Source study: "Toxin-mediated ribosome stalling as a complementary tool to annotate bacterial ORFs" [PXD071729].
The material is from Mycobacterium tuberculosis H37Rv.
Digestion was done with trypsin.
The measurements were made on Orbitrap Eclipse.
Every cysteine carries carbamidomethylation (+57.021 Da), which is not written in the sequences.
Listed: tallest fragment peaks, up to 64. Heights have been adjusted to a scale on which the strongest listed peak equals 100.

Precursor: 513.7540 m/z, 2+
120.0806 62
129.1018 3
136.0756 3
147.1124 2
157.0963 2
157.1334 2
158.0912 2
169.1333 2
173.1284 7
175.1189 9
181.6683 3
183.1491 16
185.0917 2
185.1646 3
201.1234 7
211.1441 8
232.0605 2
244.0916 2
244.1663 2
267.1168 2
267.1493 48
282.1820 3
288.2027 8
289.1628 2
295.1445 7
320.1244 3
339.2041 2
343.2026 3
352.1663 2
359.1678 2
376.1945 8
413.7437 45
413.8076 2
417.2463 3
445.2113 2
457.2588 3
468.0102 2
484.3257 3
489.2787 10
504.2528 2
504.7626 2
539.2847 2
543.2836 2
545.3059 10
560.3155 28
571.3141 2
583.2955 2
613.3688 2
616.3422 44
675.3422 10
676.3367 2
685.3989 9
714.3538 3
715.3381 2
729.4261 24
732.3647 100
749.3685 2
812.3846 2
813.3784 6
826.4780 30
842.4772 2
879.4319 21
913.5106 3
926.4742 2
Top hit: FFGDALSNR (confidence 0.99)
Chemical formula: C46H67N13O14
Calculated monoisotopic mass: 1025.4930 Da
Cleavages seen: 8 of 8
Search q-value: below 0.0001
Protein: Uncharacterized protein Rv1836c (Rv1836c, P9WLQ9)
Location: 138-146
Taxon: Mycobacterium tuberculosis
Observed mass: 1025.493 Da
Fragment annotation:
| m/z | ion |
|---|---|
| 175.1189 | y1+ +R |
| 289.1628 | y2+ +N |
| 376.1945 | y3+ +S |
| 489.2787 | y4+ +L |
| 560.3155 | y5+ +A |
| 675.3422 | y6+ +D |
| 732.3647 | y7+ +G |
| 879.4319 | y8+ +F |
| 295.1445 | b2+ +FF |
| 352.1663 | b3+ +G |
| 158.0912 | y1-NH3+ |
| 359.1678 | y3-NH3+ |
| 543.2836 | y5-NH3+ |
| 714.3538 | y7-H2O+ |
| 715.3381 | y7-NH3+ |
| 267.1493 | a2+ |
| 244.0916 | internal GDA |
| 320.1244 | internal FGD |
| 120.0806 | F immonium |
Further peaks fit a co-eluting peptide: LSPLAQELR/2 at m/z 513.80, with b2+ 201.1234, y2+ 288.2027, y3+ 417.2463, y4+ 545.3059, y5+ 616.3422, y6+ 729.4261, y7+ 826.4780, y8+ 913.5106